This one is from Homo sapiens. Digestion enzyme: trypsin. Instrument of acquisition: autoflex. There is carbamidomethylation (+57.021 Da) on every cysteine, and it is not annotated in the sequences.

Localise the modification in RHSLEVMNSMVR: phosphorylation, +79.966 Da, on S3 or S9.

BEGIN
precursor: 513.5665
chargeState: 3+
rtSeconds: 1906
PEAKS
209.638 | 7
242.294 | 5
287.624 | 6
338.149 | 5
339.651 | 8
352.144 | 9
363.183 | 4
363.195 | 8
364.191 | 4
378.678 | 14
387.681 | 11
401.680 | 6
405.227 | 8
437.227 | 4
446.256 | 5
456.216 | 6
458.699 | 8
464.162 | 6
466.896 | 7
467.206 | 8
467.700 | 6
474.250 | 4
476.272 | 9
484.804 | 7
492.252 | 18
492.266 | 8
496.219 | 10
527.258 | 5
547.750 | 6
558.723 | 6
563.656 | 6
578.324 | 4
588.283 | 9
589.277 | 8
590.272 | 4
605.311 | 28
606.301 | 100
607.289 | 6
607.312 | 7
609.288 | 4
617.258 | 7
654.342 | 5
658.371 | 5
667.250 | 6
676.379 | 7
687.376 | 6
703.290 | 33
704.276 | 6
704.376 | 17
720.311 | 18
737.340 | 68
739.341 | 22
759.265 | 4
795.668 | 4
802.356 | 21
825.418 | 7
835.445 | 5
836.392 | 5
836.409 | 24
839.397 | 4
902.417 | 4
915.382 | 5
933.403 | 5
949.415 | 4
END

S3 is the site: RHS(+79.97)LEVMNSMVR. Fits S3, not S9: b5 at 703.290, y6 at 737.340 and b6 at 802.356.

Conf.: 99%
Fragment assignments: 287.624 = b4²⁺, 352.144 = b5²⁺, 363.195 = b3-H3PO4, 401.680 = b6²⁺, 405.227 = y3, 458.699 = b7-NH3²⁺, 464.162 = int(MNSM), 467.206 = b7²⁺, 474.250 = y4-H2O, 476.272 = b4-H3PO4, 492.266 = y4, 588.283 = y5-H2O, 589.277 = y5-NH3, 605.311 = b5-H3PO4, 606.301 = y5, 703.290 = b5, 704.376 = b6-H3PO4, 720.311 = y6-NH3, 737.340 = y6, 802.356 = b6, 836.409 = y7, 915.382 = b7-H2O, 933.403 = b7